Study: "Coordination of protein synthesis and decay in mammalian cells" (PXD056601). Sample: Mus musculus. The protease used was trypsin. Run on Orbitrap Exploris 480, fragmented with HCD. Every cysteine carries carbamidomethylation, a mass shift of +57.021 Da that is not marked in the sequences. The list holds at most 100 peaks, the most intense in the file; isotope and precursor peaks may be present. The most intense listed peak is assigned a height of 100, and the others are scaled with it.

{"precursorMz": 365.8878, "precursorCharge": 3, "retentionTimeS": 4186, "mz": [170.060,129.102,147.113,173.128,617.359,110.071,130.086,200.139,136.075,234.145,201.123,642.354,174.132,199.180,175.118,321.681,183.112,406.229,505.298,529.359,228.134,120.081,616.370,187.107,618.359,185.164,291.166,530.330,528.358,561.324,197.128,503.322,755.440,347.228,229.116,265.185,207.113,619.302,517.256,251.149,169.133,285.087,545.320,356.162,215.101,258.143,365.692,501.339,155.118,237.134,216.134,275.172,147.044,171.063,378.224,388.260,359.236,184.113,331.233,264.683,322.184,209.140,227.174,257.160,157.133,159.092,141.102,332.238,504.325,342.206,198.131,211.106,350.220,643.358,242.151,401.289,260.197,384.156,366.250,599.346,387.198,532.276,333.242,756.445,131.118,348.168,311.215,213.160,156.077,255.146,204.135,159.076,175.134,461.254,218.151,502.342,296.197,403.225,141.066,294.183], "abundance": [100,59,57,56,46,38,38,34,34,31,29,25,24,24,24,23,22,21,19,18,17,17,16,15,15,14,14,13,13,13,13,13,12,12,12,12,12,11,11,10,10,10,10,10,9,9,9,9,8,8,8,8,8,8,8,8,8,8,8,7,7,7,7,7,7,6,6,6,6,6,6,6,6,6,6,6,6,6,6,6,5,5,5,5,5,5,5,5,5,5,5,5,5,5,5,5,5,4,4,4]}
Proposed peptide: LNIIHVTGTK - 99%
PTMs: none
Monoisotopic mass: 1094.6448 Da
Error: -2.9 ppm
Source protein: Folylpolyglutamate synthase, mitochondrial (Fpgs, P48760)
Protein positions: 96-105
Protein's organism: Mus musculus
Precursor neutral mass: 1094.642 Da
Residues the ladder does not order: L1-N2, T7-T9
Fragment assignments: immonium H = 110.071 | y1-H2O+ = 129.102 | y1-NH3+ = 130.086 | y1+ = 147.113 | a2+ = 200.139 | b2-NH3+ = 211.106 | b2+ = 228.134 | int(VTG) = 258.143 | y6++ = 321.681 | y6++ iso1 = 322.184 | int(IHV) = 350.220 | y7++ = 378.224 | y4+ = 406.229 | y5+ = 505.298 | y6+ = 642.354 | y6+ iso1 = 643.358 | y7+ = 755.440 | y7+ iso1 = 756.445